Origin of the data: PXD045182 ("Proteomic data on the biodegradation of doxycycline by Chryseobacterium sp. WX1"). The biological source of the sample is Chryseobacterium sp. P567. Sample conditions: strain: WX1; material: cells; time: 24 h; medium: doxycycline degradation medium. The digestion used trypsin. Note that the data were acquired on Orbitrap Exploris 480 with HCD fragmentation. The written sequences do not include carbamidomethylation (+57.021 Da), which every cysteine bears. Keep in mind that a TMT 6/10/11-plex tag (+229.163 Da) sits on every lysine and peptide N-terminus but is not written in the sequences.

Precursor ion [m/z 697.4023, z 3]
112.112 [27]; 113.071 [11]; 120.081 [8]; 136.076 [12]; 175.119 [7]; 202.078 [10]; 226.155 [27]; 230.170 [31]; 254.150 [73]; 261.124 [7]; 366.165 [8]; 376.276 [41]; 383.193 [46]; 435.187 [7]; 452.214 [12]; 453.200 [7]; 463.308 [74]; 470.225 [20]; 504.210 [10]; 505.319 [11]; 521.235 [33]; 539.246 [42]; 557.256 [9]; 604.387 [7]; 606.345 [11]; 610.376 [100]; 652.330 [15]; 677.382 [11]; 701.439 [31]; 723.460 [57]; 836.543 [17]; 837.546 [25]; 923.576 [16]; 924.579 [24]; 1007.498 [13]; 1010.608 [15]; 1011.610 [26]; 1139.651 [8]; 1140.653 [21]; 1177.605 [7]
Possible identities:
1. AAAYANTDLGVLPVEK (prob. 99%)
Chemical formula: C89[13C]8H158N20[15N]2O28
Calculated mass: 2089.1825 Da
Precursor mass error: +1.2 ppm
Share of listed intensity explained: 19%
Bond coverage: 8 of 15
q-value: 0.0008
Observed mass: 2089.185 Da
Order not fixed by the main ion series: A1-Y4, N6-D8, L9-G10, V11-L12
Marked peaks: {"136.076": "Imm-Y", "230.170": "cleaved tag", "376.276": "y1", "505.319": "y2", "604.387": "y3", "606.345": "b4", "677.382": "b5", "701.439": "y4", "1007.498": "b8", "1177.605": "b10"}